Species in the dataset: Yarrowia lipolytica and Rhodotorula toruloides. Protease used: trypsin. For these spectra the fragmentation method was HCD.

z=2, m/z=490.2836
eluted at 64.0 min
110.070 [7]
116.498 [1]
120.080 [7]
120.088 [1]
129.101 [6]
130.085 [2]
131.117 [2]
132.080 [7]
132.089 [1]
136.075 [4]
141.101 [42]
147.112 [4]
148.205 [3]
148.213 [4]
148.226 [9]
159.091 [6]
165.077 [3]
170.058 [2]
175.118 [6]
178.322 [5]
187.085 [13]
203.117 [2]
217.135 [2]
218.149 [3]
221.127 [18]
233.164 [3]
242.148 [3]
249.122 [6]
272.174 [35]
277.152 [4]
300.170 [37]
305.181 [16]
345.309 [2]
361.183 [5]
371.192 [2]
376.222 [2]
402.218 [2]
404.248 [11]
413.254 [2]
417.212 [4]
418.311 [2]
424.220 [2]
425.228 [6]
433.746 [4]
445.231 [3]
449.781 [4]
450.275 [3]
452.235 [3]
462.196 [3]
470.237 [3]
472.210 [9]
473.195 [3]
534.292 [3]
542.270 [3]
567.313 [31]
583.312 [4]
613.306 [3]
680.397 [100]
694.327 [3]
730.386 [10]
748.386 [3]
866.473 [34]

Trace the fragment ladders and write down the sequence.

Given a precursor m/z of 490.2836 and a charge of 2+, the neutral mass equals 978.553 Da.

y ladder, starting at 19.018 for water plus a proton, read from the C-terminus:
y1 147.112: +128.094 = K
y2 218.149: +71.037 = A
y3 305.181: +87.032 = S
y4 404.248: +99.067 = V
y5 567.313: +163.065 = Y
y6 680.397: +113.084 = L/I
y7 866.473: +186.076 = W
Last y ion to MH+: 113.09 = L/I

The b series goes from the N-terminus, and its starting value is a proton (1.007):
b2 300.170: +299.163 = a mass that would fit L/I + W
b3 413.254: +113.084 = L/I

Spectrum assigned to LWLYVSAK (calc. 978.554 Da). The mass differences alone cannot distinguish L from I.

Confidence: 99%
Peaks accounted for: y1 at 147.112, y2 at 218.149, y3 at 305.181, y4 at 404.248, y5 at 567.313, y6 at 680.397, y7 at 866.473, y7++ at 433.746, b2 at 300.170, b3 at 413.254, y1-H2O at 129.101, y1-NH3 at 130.085, y7-NH3++ at 425.228, a2 at 272.174, int. LY at 277.152, int. LYV at 376.222, immonium Y at 136.075, immonium W at 159.091